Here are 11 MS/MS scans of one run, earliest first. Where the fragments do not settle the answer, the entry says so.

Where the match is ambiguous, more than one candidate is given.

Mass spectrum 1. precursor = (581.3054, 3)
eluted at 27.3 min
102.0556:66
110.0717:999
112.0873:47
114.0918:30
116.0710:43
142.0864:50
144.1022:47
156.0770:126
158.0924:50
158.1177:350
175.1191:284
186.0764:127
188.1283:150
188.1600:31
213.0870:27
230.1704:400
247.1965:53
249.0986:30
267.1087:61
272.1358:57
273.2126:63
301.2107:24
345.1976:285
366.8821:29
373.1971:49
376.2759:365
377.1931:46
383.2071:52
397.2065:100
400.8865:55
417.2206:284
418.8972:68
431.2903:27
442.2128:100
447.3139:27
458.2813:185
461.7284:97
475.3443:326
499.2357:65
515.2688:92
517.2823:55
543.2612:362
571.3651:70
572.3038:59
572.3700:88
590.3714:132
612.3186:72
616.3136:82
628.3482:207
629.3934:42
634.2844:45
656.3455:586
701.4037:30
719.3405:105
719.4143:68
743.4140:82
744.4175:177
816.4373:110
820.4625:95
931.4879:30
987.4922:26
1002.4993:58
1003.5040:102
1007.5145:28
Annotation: imm(H) at 110.0717; b4 at 656.3455; cleaved tag at 230.1704; y1 at 376.2759; b3 at 543.2612; y2 at 475.3443; b1 at 345.1976; a4 at 628.3482; y3 at 590.3714; b5++ at 397.2065; b2 at 442.2128; b6++ at 461.7284; y5 at 820.4625; a3 at 515.2688; y4 at 719.4143; imm(E) at 102.0556; internal-HE at 267.1087; b9++ at 634.2844; y6-H2O at 931.4879; y4-H2O at 701.4037; internal-HE-H2O at 249.0986
Candidate: (tmt)-DD(-h2o)TLHETEDVK(tmt)
Match confidence: highly likely
PTMs: a TMT 6/10/11-plex tag on the N-terminus, dehydration on D2 and a TMT 6/10/11-plex tag on K11
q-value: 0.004
From protein: Cytochrome b-c1 complex subunit 7 (Uqcrb, Q9D855)
Residues: 35-45
Species: Mus musculus
Residues whose order the peaks leave open: none

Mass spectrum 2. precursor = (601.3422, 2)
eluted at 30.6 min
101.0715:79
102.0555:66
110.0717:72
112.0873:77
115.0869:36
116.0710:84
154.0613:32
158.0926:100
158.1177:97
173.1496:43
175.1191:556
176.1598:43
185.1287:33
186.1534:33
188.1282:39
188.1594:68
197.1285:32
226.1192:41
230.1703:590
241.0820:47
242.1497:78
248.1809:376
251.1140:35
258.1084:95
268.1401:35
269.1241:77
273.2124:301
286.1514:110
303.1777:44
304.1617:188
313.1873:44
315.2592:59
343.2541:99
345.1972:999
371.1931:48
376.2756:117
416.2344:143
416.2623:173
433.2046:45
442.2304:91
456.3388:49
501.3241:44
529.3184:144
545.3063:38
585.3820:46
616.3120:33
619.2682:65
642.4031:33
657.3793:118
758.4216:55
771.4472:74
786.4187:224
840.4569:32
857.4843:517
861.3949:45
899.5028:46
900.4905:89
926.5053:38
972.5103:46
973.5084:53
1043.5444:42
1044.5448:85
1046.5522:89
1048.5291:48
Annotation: b1 at 345.1972; cleaved tag at 230.1703; y1 at 175.1191; y7 at 857.4843; b5 at 786.4187; y3 at 416.2623; b3 at 529.3184; b2 at 416.2344; b4 at 657.3793; y2-NH3 at 286.1514; y1-NH3 at 158.0926; internal-QE at 258.1084; internal-AIQE at 442.2304; imm(Q) at 101.0715; internal-IQ at 242.1497; imm(R-NH3) at 112.0873; imm(E) at 102.0555; a5 at 758.4216; internal-IQE at 371.1931; b6 at 899.5028; a3 at 501.3241; internal-AIQ at 313.1873; y2 at 303.1777; y4 at 545.3063; internal-AI at 185.1287; y7-NH3 at 840.4569
Candidate: (tmt)-N(deam)AIQEIQR
Match confidence: almost certain
PTMs: a TMT 6/10/11-plex tag on the N-terminus and deamidation on N1
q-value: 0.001
Residues whose order the peaks leave open: none

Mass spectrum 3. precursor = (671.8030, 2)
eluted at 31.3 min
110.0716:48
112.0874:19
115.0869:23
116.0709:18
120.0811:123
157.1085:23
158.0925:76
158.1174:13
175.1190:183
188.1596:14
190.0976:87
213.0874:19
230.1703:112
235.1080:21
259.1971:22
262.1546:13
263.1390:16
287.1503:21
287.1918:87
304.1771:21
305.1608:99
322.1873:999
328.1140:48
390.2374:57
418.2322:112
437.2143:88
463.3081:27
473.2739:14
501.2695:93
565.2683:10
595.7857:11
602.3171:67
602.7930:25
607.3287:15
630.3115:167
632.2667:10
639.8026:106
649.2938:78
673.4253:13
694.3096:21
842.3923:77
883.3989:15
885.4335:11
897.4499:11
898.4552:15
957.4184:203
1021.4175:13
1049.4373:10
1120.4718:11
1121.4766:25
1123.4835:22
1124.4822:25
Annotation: y2 at 322.1873; b7-CH4SO at 957.4184; y1 at 175.1190; b4-CH4SO at 630.3115; imm(F) at 120.0811; cleaved tag at 230.1703; b2 at 418.2322; p-CH4SO++ at 639.8026; y2-NH3 at 305.1608; b3-CH4SO at 501.2695; y3 at 437.2143; b1 at 287.1918; y5 at 649.2938; b6-CH4SO at 842.3923; y1-NH3 at 158.0925; a2 at 390.2374; internal-PDD at 328.1140; y1-H2O at 157.1085; a1 at 259.1971; y2-H2O at 304.1771; b4 at 694.3096; internal-PD at 213.0874; imm(R-NH3) at 112.0874; b7 at 1021.4175; y5-NH3 at 632.2667; b3 at 565.2683
Candidate: (tmt)-GMM(ox)EPDDFR
Match confidence: almost certain
PTMs: a TMT 6/10/11-plex tag on the N-terminus and oxidation on M3
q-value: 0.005
From protein: Alpha-actinin-3 (Actn3, O88990)
Residues: 777-785
Species: Mus musculus
Residues whose order the peaks leave open: P5-D6

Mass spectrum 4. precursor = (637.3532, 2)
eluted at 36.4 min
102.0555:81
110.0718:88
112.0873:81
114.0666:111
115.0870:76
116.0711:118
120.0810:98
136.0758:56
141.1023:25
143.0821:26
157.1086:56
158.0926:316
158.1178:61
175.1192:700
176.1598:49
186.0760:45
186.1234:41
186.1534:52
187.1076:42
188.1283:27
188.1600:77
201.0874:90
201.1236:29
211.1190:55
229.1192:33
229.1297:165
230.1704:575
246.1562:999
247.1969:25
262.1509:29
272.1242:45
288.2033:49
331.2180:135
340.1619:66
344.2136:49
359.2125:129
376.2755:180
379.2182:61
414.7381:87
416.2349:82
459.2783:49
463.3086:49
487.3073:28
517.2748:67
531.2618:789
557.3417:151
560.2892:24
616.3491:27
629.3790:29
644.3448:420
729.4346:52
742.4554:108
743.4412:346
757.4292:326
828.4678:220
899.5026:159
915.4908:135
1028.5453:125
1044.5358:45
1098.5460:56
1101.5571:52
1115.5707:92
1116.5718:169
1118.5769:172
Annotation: y2 at 246.1562; b3 at 531.2618; y1 at 175.1192; cleaved tag at 230.1704; b4 at 644.3448; y7 at 743.4412; b5 at 757.4292; y1-NH3 at 158.0926; b6 at 828.4678; y2-NH3 at 229.1297; b7 at 899.5026; a1 at 331.2180; y9 at 915.4908; b1 at 359.2125; b8 at 1028.5453; internal-AQ(deam) at 201.0874; b2 at 416.2349; imm(R-NH3) at 112.0873; imm(E) at 102.0555; internal-AA-CO at 115.0870; y5 at 517.2748; y1-H2O at 157.1086; a5 at 729.4346; internal-AAQ(deam) at 272.1242; internal-DL at 229.1192; internal-DL-CO at 201.1236; a4 at 616.3491; internal-AA at 143.0821
Candidate: (tmt)-EGDLLAAQ(deam)AR
Match confidence: almost certain
PTMs: a TMT 6/10/11-plex tag on the N-terminus and deamidation on Q8
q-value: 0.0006
From protein: Prelamin-A/C (Lmna, P48678)
Residues: 124-133
Species: Mus musculus
Residues whose order the peaks leave open: none

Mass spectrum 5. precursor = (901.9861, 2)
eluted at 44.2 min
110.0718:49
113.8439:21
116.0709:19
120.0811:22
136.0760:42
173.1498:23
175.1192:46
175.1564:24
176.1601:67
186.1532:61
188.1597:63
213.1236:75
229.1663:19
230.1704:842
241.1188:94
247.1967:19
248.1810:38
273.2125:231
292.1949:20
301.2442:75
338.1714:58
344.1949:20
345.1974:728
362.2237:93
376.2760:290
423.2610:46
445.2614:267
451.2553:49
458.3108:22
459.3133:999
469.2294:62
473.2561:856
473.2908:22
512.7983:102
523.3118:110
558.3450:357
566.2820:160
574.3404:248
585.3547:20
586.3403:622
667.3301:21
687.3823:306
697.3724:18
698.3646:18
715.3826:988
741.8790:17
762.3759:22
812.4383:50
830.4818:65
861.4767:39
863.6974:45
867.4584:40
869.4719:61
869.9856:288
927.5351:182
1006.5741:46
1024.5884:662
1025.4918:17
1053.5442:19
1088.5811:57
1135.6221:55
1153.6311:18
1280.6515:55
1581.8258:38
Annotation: y2-CH4SO at 459.3133; b4 at 715.3826; b2 at 473.2561; cleaved tag at 230.1704; b1 at 345.1974; y7-CH4SO at 1024.5884; b3 at 586.3403; a3 at 558.3450; y1 at 376.2760; p-CH4SO++ at 869.9856; a2 at 445.2614; y3-CH4SO at 574.3404; y6-CH4SO at 927.5351; internal-PPE(me)ID at 566.2820; y2 at 523.3118; internal-PE(me) at 241.1188; internal-PE(me)-CO at 213.1236; y5-CH4SO at 830.4818; internal-PE(me)ID at 469.2294; internal-PPE(me) at 338.1714; y7 at 1088.5811; b9 at 1280.6515; b5 at 812.4383; internal-PPE(me)I at 451.2553; b4-H2O at 697.3724; y8-CH4SO at 1153.6311
Candidate: (tmt)-DQLEPPE(me)IDM(ox)K(tmt)
Match confidence: more likely than not
Alternatives: (tmt)-DQLEPPEID(me)M(ox)K(tmt), less likely
From protein: Titin (Ttn, A2ASS6)
Residues: 28258-28268
Species: Mus musculus

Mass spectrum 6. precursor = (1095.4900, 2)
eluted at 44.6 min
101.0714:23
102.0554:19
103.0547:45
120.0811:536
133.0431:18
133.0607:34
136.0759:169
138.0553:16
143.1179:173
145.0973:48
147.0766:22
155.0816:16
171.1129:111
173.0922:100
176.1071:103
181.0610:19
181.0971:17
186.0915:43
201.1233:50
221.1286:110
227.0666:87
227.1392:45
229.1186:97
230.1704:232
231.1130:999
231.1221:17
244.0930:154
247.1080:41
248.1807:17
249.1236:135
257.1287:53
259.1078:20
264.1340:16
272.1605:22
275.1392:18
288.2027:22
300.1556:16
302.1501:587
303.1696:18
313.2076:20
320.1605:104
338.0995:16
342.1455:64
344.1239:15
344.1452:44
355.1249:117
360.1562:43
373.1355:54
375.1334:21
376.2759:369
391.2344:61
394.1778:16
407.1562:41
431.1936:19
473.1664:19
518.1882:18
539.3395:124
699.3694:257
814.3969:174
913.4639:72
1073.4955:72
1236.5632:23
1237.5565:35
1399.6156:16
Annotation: b2-H2O at 231.1130; b3-H2O at 302.1501; imm(F) at 120.0811; y1 at 376.2759; y3 at 699.3694; cleaved tag at 230.1704; y4 at 814.3969; internal-AV-CO at 143.1179; imm(Y) at 136.0759; internal-DQ at 244.0930; b2 at 249.1236; y2 at 539.3395; internal-EDQ-H2O at 355.1249; internal-AV at 171.1129; a2 at 221.1286; b3 at 320.1605; internal-TA at 173.0922; internal-VE at 229.1186; y5 at 913.4639; y6 at 1073.4955; internal-EDQ at 373.1355; internal-VE-CO at 201.1233; internal-TA-CO at 145.0973; internal-VED at 344.1452; internal-DQY at 407.1562; imm(Q) at 101.0714; y7 at 1236.5632; internal-TAV at 272.1605; internal-C(cam)VD at 375.1334; imm(E) at 102.0554; imm(C(cam)) at 133.0431; internal-AVE at 300.1556; internal-TA-H2O at 155.0816; y8 at 1399.6156
Candidate: FTAVEDQYYC(cam)VDC(cam)YK(tmt)
Match confidence: almost certain
PTMs: carbamidomethylation on C10, carbamidomethylation on C13 and a TMT 6/10/11-plex tag on K15
From protein: Four and a half LIM domains protein 1 (Fhl1, P97447)
Residues: 200-214
Species: Mus musculus
Residues whose order the peaks leave open: F1-T2, V4-Q7

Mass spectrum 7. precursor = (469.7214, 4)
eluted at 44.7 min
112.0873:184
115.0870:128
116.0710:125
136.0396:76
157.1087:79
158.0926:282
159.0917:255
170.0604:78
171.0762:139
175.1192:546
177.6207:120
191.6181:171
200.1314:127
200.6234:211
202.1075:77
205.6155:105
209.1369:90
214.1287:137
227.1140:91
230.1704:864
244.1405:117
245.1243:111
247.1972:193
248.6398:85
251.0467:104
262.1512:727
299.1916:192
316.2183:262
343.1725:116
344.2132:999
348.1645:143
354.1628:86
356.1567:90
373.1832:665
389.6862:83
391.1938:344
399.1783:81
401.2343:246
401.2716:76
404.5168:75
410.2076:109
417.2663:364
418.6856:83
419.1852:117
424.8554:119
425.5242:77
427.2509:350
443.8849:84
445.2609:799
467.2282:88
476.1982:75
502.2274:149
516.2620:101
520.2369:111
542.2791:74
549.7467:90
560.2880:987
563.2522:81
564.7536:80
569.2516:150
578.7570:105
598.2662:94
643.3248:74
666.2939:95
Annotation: b1 at 344.2132; b3 at 560.2880; cleaved tag at 230.1704; b2 at 445.2609; y2 at 262.1512; y3-H2O at 373.1832; y1 at 175.1192; a2 at 417.2663; b2-H2O at 427.2509; y3 at 391.1938; y1-NH3 at 158.0926; a1 at 316.2183; imm(W) at 159.0917; imm(R-NH3) at 112.0873; y2-H2O at 244.1405; y2-NH3 at 245.1243; y9++ at 564.7536; y1-H2O at 157.1087; b4-H2O at 643.3248; b3-H2O at 542.2791
Candidate: (tmt)-NTDTSVVVSWEESR plus a calcium ion in place of two protons (+37.947 Da), site not determined
Match confidence: highly likely
From protein: Myomesin-1 (Myom1, Q62234)
Residues: 730-743
Species: Mus musculus

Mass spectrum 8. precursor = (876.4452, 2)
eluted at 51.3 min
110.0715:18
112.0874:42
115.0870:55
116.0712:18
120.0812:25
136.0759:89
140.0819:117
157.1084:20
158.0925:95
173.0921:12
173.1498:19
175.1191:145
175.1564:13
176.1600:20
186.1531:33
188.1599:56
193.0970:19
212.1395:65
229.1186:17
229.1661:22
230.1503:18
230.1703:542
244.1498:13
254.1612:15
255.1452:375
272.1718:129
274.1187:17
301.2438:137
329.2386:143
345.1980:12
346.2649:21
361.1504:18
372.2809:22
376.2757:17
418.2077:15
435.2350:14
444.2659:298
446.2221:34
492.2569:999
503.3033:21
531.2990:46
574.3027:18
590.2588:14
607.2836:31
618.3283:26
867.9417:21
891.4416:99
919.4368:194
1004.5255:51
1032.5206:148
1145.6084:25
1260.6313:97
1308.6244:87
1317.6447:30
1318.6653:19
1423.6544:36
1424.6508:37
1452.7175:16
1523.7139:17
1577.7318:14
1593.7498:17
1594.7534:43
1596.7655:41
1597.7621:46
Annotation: y4 at 492.2569; cleaved tag at 230.1703; y2-NH3 at 255.1452; b2 at 444.2659; b7 at 919.4368; b8 at 1032.5206; y1 at 175.1191; b1 at 329.2386; a1 at 301.2438; y2 at 272.1718; a7 at 891.4416; b10 at 1260.6313; y1-NH3 at 158.0925; imm(Y) at 136.0759; y12 at 1308.6244; a8 at 1004.5255; b3 at 531.2990; imm(R-NH3) at 112.0874; y13 isotope at 1424.6508; y13 at 1423.6544; y5 at 607.2836; b11 at 1317.6447; b4 at 618.3283; b9 at 1145.6084; imm(F) at 120.0812; a3 at 503.3033; y1-H2O at 157.1084; internal-ID at 229.1186; y3-NH3 at 418.2077; y2-H2O at 254.1612; y3 at 435.2350; y5-NH3 at 590.2588
Candidate: (tmt)-VDSSN(-nh3)GFLIDGYPR
Match confidence: more likely than not

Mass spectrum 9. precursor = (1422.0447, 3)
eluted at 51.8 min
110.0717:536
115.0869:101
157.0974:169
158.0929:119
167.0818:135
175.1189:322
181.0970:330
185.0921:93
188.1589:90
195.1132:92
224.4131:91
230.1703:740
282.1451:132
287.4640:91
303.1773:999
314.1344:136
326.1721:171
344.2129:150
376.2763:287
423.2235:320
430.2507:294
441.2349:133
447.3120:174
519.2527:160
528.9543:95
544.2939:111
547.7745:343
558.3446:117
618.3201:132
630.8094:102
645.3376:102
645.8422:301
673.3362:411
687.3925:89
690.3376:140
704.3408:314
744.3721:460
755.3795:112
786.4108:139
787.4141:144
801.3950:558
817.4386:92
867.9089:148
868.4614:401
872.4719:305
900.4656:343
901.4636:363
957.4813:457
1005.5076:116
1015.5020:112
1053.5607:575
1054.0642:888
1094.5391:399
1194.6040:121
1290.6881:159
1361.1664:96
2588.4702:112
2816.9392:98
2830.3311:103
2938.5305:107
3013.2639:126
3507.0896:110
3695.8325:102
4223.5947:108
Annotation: y3 at 303.1773; cleaved tag at 230.1703; b6 at 801.3950; imm(H) at 110.0717; b5 at 744.3721; b8 at 957.4813; b4 at 673.3362; y8 at 868.4614; b9 at 1094.5391; b7 isotope at 901.4636; b9++ at 547.7745; b7 at 900.4656; y1 at 175.1189; internal-PPLD at 423.2235; b12++ at 704.3408; a7 at 872.4719; y12++ at 645.8422; b2 at 430.2507; internal-PLD at 326.1721; internal-GV at 157.0974; y5 at 519.2527; y12 at 1290.6881; b15++ at 867.9089; y15++ at 786.4108; internal-PSE at 314.1344; internal-PS-H2O at 167.0818; internal-PTEI at 441.2349; internal-SPP at 282.1451; y6 at 618.3201; y1-NH3 at 158.0929; y7 at 755.3795; b18-H2O++ at 1015.5020; b3 at 544.2939; b11-H2O++ at 630.8094; a4 at 645.3376; internal-PS at 185.0921; internal-PP at 195.1132
Candidate: (tmt)-AENEAGVGHPSEPTEILSIEDPTSPPSPPLDLHVTDAGR with an M+3 precursor
Match confidence: highly likely
PTMs: a TMT 6/10/11-plex tag on the N-terminus
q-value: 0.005
From protein: Titin (Ttn, A2ASS6)
Residues: 16049-16087
Species: Mus musculus
Residues whose order the peaks leave open: A1-E2, P10-E12, P13-E15, I16-S24, P25-S27, P28-D31, T35-D36, A37-G38

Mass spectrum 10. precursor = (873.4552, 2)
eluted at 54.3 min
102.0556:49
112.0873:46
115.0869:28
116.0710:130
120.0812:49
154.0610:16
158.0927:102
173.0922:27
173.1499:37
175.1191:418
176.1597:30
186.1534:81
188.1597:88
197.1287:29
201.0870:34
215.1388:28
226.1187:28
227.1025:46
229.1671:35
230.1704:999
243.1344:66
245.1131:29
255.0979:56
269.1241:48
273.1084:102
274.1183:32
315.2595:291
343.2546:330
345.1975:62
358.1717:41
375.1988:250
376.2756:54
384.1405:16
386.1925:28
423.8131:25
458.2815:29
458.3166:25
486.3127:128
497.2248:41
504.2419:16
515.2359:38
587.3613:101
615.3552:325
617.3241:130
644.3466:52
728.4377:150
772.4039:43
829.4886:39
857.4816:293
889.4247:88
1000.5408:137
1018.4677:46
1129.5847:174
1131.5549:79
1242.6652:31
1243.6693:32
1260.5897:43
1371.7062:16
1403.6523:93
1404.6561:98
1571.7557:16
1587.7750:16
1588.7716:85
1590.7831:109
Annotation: cleaved tag at 230.1704; y1 at 175.1191; b1 at 343.2546; b3 at 615.3552; b5 at 857.4816; a1 at 315.2595; y3 at 375.1988; b7 at 1129.5847; b4 at 728.4377; b6 at 1000.5408; y5 at 617.3241; b2 at 486.3127; y1-NH3 at 158.0927; internal-E(me)E at 273.1084; a3 at 587.3613; y11 isotope at 1404.6561; y11 at 1403.6523; y7 at 889.4247; y9 at 1131.5549; internal-EL at 243.1344; internal-E(me)E-H2O at 255.0979; imm(E) at 102.0556; imm(R-NH3) at 112.0873; y8 at 1018.4677; y10 at 1260.5897; y3-NH3 at 358.1717; a5 at 829.4886; internal-E(me)ELE at 515.2359; internal-EA at 201.0870; b8 isotope at 1243.6693; b8 at 1242.6652; internal-E(me)E-CO at 245.1131; internal-EL-CO at 215.1388; internal-E(me)EL at 386.1925; internal-EA-CO at 173.0922; a2 at 458.3166; b9 at 1371.7062; y4 at 504.2419
Candidate: (tmt)-IE(me)ELEE(me)EIEAER
Match confidence: about even
Alternatives: (tmt)-IE(me)ELEE(me)ELEAER, about even

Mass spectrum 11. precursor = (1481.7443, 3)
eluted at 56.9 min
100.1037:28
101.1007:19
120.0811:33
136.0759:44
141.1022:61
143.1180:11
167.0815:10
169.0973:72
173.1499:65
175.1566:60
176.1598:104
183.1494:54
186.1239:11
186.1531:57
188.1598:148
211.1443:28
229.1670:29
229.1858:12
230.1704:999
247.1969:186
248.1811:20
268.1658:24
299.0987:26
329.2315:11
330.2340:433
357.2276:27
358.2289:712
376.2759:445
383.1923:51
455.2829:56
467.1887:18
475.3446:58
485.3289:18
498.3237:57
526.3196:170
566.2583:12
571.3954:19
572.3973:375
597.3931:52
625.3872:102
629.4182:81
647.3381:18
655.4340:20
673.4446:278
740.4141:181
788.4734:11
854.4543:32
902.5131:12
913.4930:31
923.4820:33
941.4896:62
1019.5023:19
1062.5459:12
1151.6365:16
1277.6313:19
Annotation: cleaved tag at 230.1704; b1 at 358.2289; y1 at 376.2759; a1 at 330.2340; y3 at 572.3973; y4 at 673.4446; b5 at 740.4141; b3 at 526.3196; b4 at 625.3872; internal-PA at 169.0973; b8 at 941.4896; internal-PA-CO at 141.1022; y2 at 475.3446; a3 at 498.3237; b2 at 455.2829; internal-PI-CO at 183.1494; a4 at 597.3931; internal-PAVD at 383.1923; imm(Y) at 136.0759; b8-H2O at 923.4820; imm(F) at 120.0811; b7 at 854.4543; a8 at 913.4930; internal-PI at 211.1443; internal-PAV at 268.1658; y4-H2O at 655.4340; y9 at 1277.6313; internal-K(tmt)C(cam)E at 647.3381; b10 at 1151.6365; y7 at 1062.5459; y6 at 902.5131; y5 at 788.4734
Candidate: (tmt)-QPAVDGGSPILGYFIDK(tmt)C(cam)EVGTDTWSQC(cam)NDTPVK(tmt) with an M+1 precursor
Match confidence: highly likely
PTMs: a TMT 6/10/11-plex tag on the N-terminus, a TMT 6/10/11-plex tag on K17, carbamidomethylation on C18, carbamidomethylation on C28 and a TMT 6/10/11-plex tag on K34
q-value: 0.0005
From protein: Myomesin-1 (Myom1, Q62234)
Residues: 512-545
Species: Mus musculus
Residues whose order the peaks leave open: P9-I10, L11-W25, S26-Q27

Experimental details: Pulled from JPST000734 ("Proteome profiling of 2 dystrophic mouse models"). The sample is from Mus musculus. Protein cleavage by trypsin. Note that the data were acquired on Q Exactive with HCD fragmentation.